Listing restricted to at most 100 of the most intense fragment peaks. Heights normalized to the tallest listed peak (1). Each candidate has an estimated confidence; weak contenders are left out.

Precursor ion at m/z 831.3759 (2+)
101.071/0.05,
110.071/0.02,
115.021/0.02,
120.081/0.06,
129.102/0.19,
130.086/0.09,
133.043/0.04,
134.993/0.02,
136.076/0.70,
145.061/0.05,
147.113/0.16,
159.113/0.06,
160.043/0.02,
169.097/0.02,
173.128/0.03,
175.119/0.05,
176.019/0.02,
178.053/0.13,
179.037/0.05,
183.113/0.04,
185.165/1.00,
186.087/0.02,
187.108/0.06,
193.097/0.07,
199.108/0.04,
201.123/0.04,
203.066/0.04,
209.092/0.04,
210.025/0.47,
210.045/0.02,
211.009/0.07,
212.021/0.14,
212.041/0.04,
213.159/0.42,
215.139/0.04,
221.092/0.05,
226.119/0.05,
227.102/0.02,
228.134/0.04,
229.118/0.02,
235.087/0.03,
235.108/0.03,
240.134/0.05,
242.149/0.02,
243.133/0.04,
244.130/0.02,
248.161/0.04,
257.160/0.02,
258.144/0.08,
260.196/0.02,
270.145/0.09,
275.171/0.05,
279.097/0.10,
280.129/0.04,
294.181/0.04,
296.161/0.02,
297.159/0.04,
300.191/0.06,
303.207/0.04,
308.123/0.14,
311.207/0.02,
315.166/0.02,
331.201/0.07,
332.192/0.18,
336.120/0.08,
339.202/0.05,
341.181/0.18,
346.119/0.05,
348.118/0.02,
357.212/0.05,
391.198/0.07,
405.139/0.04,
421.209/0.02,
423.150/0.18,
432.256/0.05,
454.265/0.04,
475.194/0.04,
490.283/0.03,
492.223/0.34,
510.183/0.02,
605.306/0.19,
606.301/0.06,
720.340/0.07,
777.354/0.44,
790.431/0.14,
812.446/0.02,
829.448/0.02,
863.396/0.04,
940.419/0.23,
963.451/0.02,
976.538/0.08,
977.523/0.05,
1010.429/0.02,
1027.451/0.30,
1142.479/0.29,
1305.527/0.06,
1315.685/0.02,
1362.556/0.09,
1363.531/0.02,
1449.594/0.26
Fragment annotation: a2 at 185.165, immonium Y at 136.076, y7 at 777.354, b2 at 213.159, y4 at 492.223, y9 at 1027.451, y10 at 1142.479, y13 at 1449.594, y8 at 940.419, y1-H2O at 129.102, y5 at 605.306, y3 at 332.192, int. SGYD at 423.150, y1 at 147.113, int. SGY at 308.123, int. YD at 279.097, y12 at 1362.556, y1-NH3 at 130.086, int. GYD at 336.120, y2-NH3 at 258.144, y6 at 720.340, int. GY-CO at 193.097, b3 at 300.191, int. VS-CO at 159.113, int. VS at 187.108, int. VSG-H2O at 226.119, int. SG at 145.061, b4-H2O at 339.202, int. GY at 221.092, immonium Q at 101.071, int. C[+57.0215]GQ at 346.119, b4 at 357.212, y2 at 275.171, int. N[+0.9840]I-CO at 201.123, int. DS at 203.066, immonium C(cam) at 133.043, y4-NH3 at 475.194, y3-NH3 at 315.166, int. GQ at 186.087, y2-H2O at 257.160, int. VSG at 244.130, int. N[+0.9840]I at 229.118, y9-NH3 at 1010.429, int. VS-H2O at 169.097
Best candidate: LVSGYDSYGN[+0.9840]IC[+57.0215]GQK
Posterior probability: 99%
Molecular formula: C71H108N18O26S
Share of listed intensity explained: 68%
Protein: Choline transporter-like protein 1 (SLC44A1, Q8WWI5)
Protein's organism: Homo sapiens
Observed mass: 1660.737 Da

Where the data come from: Sample source (organism): Homo sapiens. The sample: run type: fraction series; material: post-mortem brain tissue; clinical group: dementia; fraction: ERLIC fraction 06. Digested with trypsin. Precursors were fragmented using HCD.